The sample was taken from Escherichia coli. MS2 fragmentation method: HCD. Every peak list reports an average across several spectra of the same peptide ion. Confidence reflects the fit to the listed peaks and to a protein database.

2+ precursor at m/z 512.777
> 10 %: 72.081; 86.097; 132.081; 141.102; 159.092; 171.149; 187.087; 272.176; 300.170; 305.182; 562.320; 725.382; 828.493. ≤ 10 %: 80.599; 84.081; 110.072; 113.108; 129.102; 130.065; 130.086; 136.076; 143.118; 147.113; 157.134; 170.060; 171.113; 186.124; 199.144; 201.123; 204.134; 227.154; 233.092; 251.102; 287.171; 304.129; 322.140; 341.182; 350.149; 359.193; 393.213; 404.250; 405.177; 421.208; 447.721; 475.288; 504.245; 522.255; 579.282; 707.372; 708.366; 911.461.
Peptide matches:
1. IWYSAVTGK (almost certain, 99%)
PTMs: none | Monoisotopic mass: 1023.5389 Da | Residues the ladder does not order: none
Peak annotations: 147.11: y1, 204.13: y2, 305.18: y3, 404.25: y4, 475.29: y5, 562.32: y6, 725.38: y7, 911.46: y8, 300.17: b2, 129.10: y1-H2O, 130.09: y1-NH3, 186.12: y2-H2O, 287.17: y3-H2O, 707.37: y7-H2O, 447.72: y8-NH3²⁺, 272.18: a2, 143.12: int. AV-CO, 171.11: int. AV, 201.12: int. VT, 233.09: int. YS-H2O, 251.10: int. YS, 304.13: int. YSA-H2O, 322.14: int. YSA, 350.15: int. WY, 359.19: int. SAVT, 421.21: int. YSAV, 72.08: imm V, 84.08: imm K-NH3, 86.10: imm L/I, 136.08: imm Y, 159.09: imm W, 708.37: y7-H2O 13C